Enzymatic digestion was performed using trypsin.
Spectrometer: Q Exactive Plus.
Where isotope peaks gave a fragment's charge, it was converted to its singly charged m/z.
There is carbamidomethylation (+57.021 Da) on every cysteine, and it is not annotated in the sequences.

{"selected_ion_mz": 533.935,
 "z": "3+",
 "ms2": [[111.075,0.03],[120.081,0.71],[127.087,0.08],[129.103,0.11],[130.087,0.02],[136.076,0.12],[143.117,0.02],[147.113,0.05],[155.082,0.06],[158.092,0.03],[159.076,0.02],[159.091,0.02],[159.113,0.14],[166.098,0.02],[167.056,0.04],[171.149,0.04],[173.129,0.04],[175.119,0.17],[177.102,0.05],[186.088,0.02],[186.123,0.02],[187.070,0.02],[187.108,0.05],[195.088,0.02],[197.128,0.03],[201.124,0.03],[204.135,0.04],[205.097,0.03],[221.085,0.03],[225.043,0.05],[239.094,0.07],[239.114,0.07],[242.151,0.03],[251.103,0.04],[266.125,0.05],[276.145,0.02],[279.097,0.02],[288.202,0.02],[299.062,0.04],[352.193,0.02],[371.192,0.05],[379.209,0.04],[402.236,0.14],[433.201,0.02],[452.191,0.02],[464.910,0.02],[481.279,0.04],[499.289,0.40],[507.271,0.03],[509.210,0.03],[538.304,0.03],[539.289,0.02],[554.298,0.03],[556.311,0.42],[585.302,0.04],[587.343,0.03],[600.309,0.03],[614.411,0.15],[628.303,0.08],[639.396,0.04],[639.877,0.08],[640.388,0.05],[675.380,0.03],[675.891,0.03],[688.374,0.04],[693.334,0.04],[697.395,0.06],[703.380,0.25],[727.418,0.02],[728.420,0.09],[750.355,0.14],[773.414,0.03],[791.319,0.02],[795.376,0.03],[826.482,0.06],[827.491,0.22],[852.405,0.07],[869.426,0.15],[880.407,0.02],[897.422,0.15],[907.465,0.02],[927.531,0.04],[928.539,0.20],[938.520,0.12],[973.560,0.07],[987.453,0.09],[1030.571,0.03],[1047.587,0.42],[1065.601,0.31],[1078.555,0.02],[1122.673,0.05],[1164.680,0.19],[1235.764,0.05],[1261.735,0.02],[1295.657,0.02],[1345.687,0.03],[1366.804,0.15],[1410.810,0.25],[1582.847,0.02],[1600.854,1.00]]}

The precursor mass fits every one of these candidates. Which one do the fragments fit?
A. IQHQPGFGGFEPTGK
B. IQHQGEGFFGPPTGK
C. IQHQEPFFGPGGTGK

Select B (IQHQGEGFFGPPTGK). Counting the matched b and y ions gives 6 for A, 14 for B and 5 for C.

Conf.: high
Matched peaks: 120.081: F immonium | 556.311: y6 | 499.289: y5 | 703.380: y7 | 897.422: b8 | 869.426: a8 | 750.355: b7 | 402.236: y4 | 129.103: y1-H2O | 147.113: y1 | 187.108: y2-NH3 | 379.209: b3 | 693.334: b6 | 204.135: y2 | 481.279: y5-H2O | 507.271: b4 | 538.304: y6-H2O | 242.151: b2 | 130.087: y1-NH3 | 907.465: y9 | 352.193: y7++ | 539.289: y6-NH3 | 452.191: internal-HQGE | 186.123: y2-H2O